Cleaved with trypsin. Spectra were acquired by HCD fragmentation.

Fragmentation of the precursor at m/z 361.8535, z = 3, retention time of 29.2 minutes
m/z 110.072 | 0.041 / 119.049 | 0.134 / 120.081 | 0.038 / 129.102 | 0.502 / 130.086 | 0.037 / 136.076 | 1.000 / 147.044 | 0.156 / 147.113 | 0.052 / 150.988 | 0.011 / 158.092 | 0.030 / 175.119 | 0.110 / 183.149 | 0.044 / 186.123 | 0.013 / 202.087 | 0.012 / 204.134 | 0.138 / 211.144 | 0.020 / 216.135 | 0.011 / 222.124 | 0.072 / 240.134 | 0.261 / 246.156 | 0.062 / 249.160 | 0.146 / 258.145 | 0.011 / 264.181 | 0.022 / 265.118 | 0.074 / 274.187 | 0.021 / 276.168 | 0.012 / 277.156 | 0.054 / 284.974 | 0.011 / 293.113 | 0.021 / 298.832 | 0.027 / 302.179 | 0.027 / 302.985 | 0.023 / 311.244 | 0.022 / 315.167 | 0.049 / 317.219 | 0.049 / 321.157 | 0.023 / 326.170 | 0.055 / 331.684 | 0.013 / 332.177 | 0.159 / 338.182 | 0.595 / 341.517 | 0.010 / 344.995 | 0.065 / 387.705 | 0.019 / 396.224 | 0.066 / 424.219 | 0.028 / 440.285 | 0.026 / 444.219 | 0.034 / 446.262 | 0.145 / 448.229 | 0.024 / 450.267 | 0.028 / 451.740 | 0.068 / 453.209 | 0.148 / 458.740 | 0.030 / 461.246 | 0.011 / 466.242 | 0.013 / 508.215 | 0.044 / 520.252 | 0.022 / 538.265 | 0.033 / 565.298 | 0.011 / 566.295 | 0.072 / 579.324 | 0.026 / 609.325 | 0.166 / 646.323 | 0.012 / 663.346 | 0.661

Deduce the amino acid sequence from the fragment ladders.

The precursor is at m/z 361.8535, its charge is 3+, and its neutral mass is 1082.539 Da.

y series read C-terminus first; origin at water plus a proton (19.018):
y1 175.119: +156.101 = R
y2 338.182: +163.063 = Y
y3 453.209: +115.027 = D
y4 566.295: +113.086 = L/I
y5 663.346: +97.051 = P
Mass difference, last y ion to MH+: 420.20 = residues not identified by this step

So far the sequence reads <gap 420.20>PLDYR, with masses in place of the unread parts. Mass does not tell L from I, so L stands for either.

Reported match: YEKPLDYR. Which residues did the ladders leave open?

- YEK: calculated 420.201, observed 420.20
The peptide's calculated mass is 1082.540 Da.

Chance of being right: 99%
Peak labels: 136.076 Imm-Y, 663.346 y(5), 338.182 y(2), 240.134 int EK-H2O, 332.177 y(5)^2+, 453.209 y(3), 175.119 y(1), 265.118 a(2), 566.295 y(4), 451.740 y(7)-H2O^2+, 396.224 y(6)^2+, 326.170 int PLD, 183.149 int PL-CO, 158.092 y(1)-NH3, 321.157 y(2)-NH3, 293.113 b(2), 211.144 int PL, 646.323 y(5)-NH3, 258.145 int EK